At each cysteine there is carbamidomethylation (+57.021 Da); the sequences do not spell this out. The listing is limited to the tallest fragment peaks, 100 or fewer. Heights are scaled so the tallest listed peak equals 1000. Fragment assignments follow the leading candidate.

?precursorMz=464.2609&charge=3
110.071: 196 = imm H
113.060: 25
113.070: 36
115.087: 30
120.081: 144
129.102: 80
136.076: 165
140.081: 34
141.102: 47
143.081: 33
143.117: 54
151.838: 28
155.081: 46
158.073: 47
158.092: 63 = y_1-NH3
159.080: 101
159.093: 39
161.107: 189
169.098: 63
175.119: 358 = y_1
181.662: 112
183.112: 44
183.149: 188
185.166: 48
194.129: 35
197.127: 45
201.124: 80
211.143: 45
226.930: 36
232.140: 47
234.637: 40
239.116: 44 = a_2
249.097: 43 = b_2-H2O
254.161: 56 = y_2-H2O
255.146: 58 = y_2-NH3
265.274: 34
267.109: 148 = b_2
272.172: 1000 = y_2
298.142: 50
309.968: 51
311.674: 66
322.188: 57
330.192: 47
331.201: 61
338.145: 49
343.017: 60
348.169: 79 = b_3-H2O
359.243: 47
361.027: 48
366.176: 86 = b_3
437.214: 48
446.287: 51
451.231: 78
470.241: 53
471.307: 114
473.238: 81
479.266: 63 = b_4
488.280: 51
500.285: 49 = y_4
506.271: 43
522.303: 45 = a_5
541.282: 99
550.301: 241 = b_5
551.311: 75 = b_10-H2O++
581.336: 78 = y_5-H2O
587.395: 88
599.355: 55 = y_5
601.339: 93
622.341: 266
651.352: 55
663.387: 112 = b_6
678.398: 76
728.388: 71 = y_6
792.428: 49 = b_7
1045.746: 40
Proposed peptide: HEVLAIEVLDPR
Confidence in the match: confident
Mods: none
Molecular formula: C62H103N17O19
Precursor error: -0.5 ppm
Backbone bonds with an ion: 9 of 11
Protein: Uncharacterized protein Rv1480 (Rv1480, P9WLX5)
Residues: 222-233
Organism: Mycobacterium tuberculosis
Observed mass: 1389.761 Da
Order taken from the database: H1-E2, L9-D10

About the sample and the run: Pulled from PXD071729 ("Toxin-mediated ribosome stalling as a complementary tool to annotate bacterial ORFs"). Organism(s): Mycobacterium tuberculosis H37Rv. Cleaved with trypsin. Spectrometer: Orbitrap Eclipse.